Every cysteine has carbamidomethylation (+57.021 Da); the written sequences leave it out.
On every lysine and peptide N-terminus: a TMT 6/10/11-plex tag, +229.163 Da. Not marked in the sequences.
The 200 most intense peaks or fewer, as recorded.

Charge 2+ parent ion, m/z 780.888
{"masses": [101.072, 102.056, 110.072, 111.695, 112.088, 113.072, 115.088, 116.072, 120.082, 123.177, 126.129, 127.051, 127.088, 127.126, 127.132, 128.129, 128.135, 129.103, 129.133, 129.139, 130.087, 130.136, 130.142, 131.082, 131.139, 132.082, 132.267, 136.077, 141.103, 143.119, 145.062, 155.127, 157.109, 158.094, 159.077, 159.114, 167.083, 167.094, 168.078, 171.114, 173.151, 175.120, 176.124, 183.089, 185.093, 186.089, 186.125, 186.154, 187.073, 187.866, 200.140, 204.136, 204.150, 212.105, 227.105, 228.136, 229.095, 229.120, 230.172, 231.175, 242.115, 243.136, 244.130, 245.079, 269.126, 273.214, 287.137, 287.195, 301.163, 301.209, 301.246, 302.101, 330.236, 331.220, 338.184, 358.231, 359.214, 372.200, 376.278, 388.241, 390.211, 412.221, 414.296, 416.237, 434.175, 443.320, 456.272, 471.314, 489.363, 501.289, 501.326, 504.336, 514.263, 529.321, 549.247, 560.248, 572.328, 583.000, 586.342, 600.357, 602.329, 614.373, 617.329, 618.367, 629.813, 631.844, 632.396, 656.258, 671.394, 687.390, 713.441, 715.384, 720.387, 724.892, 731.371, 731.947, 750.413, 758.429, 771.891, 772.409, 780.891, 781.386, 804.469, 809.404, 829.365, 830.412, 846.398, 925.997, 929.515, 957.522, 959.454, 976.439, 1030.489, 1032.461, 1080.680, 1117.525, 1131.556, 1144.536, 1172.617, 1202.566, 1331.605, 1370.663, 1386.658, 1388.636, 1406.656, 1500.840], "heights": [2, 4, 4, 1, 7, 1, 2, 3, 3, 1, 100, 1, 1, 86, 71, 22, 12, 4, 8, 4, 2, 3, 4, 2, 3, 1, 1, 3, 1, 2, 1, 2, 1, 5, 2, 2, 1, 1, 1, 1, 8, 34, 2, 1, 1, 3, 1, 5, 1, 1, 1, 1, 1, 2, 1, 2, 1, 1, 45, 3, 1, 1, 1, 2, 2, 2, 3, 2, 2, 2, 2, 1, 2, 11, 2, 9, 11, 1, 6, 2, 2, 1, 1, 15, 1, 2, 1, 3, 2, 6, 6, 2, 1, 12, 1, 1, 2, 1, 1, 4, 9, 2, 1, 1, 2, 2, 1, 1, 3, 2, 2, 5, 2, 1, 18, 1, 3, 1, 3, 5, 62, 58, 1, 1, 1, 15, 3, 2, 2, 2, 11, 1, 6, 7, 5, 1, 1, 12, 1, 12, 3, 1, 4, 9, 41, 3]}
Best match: EGIGEDQ[+0.9840]ANLER
Assignment confidence: firm, 99%
Mods: deamidation on Q7
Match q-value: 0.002
Protein: Chaperone protein HtpG (htpG, Q0K8D7)
Position in protein: 393-404
Order not shown by the fragments: L10-E11
Labelled peaks:
| m/z | ion |
|---|---|
| 102.056 | imm(E) |
| 112.088 | imm(R-17) |
| 126.129 | reporter |
| 127.126 | reporter |
| 127.132 | reporter |
| 128.129 | reporter |
| 128.135 | reporter |
| 129.133 | reporter |
| 129.139 | reporter |
| 130.136 | reporter |
| 130.142 | reporter |
| 131.139 | reporter |
| 143.119 | int. GI-28 |
| 157.109 | y1-18 |
| 158.094 | y1-17 |
| 159.077 | int. GE-28 |
| 171.114 | int. GI |
| 175.120 | y1 |
| 176.124 | y1 isotope |
| 186.089 | int. AN |
| 187.073 | int. GE |
| 200.140 | int. NL-28 |
| 228.136 | int. NL |
| 230.172 | whole tag |
| 231.175 | whole tag isotope |
| 243.136 | int. LE |
| 245.079 | int. ED |
| 287.137 | y2-17 |
| 302.101 | int. GED |
| 331.220 | a1 |
| 359.214 | b1 |
| 388.241 | a2 |
| 416.237 | b2 |
| 501.326 | a3 |
| 514.263 | y4-17 |
| 529.321 | b3 |
| 586.342 | b4 |
| 602.329 | y5 |
| 687.390 | a5 |
| 715.384 | b5 |
| 731.371 | y6 |
| 771.891 | prec-18^2+ |
| 780.891 | prec^2+ |
| 781.386 | prec^2+ isotope |
| 829.365 | y7-17 |
| 830.412 | b6 |
| 846.398 | y7 |
| 959.454 | b7 |
| 1030.489 | b8 |
| 1032.461 | y9 |
| 1144.536 | b9 |
| 1202.566 | y11 |
| 1386.658 | b11 |

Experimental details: The biological source of the sample is Cupriavidus necator H16. The peptides result from digestion with trypsin. Spectrometer: Q Exactive. Where isotope peaks gave a fragment's charge, it was converted to its singly charged m/z.